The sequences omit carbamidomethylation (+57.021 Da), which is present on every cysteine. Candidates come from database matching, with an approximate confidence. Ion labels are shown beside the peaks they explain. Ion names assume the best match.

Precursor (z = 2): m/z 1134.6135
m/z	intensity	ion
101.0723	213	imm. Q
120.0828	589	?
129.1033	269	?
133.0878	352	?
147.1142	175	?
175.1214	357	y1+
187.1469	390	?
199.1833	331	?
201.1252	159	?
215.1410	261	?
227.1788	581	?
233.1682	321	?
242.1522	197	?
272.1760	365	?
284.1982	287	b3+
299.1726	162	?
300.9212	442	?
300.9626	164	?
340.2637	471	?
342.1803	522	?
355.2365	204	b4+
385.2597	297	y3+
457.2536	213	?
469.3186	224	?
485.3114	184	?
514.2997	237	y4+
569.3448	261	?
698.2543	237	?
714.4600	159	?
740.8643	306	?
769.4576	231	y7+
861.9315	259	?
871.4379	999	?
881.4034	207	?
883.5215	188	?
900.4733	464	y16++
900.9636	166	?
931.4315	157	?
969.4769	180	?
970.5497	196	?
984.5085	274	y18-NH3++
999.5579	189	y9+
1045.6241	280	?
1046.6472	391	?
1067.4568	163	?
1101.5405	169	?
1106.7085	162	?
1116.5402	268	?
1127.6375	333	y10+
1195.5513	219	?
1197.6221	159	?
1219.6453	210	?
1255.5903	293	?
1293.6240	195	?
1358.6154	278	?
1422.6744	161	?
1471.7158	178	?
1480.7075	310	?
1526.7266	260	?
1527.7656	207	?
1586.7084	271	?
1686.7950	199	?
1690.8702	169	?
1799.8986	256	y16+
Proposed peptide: GIIANPNCSTIQMVAALEPIR
Estimated confidence: moderate
Alternatives: nothing close

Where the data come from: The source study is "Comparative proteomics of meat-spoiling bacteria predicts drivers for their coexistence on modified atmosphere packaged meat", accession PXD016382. Conditions of this sample: material: bacterial cells; medium: meat simulation medium; time: exponential growth phase. Digestion was done with trypsin. Instrument: Q Exactive HF-X (fragmentation by HCD).